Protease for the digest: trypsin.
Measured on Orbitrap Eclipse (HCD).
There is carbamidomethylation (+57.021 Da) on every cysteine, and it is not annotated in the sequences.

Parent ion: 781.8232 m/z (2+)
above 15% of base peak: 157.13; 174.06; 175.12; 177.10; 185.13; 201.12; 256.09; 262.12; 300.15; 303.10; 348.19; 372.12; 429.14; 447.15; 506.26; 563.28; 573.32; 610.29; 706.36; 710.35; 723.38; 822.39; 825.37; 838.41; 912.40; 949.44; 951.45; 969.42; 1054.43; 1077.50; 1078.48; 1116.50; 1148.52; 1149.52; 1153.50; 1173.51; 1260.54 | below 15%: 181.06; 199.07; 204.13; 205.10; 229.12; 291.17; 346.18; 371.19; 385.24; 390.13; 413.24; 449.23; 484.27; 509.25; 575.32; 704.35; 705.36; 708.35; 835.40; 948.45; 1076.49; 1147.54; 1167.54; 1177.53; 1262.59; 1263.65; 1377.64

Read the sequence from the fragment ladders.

Precursor (2+) at m/z 781.8232: neutral mass 1561.632 Da.

From a start of water plus a proton (19.018), the y ions read from the C-terminal end:
y2 204.13: +185.11 = a gap that fits G + K (order open)
y3 291.17: +87.04 = S
y4 348.19: +57.02 = G
y5 449.23: +101.04 = T
y6 506.26: +57.03 = G
y7 563.28: +57.02 = G
y8 710.35: +147.07 = F
y9 825.37: +115.02 = D
y10 912.40: +87.03 = S
y11 969.42: +57.02 = G
y12 1116.50: +147.08 = F
y13 1173.51: +57.01 = G
y14 1260.54: +87.03 = S
Step from the last y ion to MH+: 302.10 = an unresolved gap

b ladder, starting at 1.007 for a proton, read from the N-terminus:
b1 174.06: +173.05 = M with the terminal +42.01
b2 303.10: +129.04 = E
b3 390.13: +87.03 = S
b4 447.15: +57.02 = G

Putting the steps together: (ac)-MESGFGSDFGGTGS(185.11 Da). This is not a full sequence.

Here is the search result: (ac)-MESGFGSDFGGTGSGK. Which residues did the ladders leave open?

185.11: GK, 185.116 by calculation
Whole peptide: calculated 1561.635 Da, measured 1561.632.

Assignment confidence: 99%
Peaks accounted for: 204.13 -> y2, 291.17 -> y3, 348.19 -> y4, 449.23 -> y5, 506.26 -> y6, 563.28 -> y7, 710.35 -> y8, 825.37 -> y9, 912.40 -> y10, 969.42 -> y11, 1116.50 -> y12, 1173.51 -> y13, 1260.54 -> y14, 174.06 -> b1, 303.10 -> b2, 390.13 -> b3, 447.15 -> b4, 372.12 -> b3-H2O, 429.14 -> b4-H2O, 177.10 -> int. GF-CO, 205.10 -> int. GF, 262.12 -> int. GFG
Likely interfering peptide: KPGMFFNPEESELDLTYGNR, charge 3, m/z 782.03; its peaks: 175.12 -> y1, 346.18 -> y3, 509.25 -> y4, 610.29 -> y5, 708.35 -> b6, 723.38 -> y6, 822.39 -> b7, 1177.53 -> b10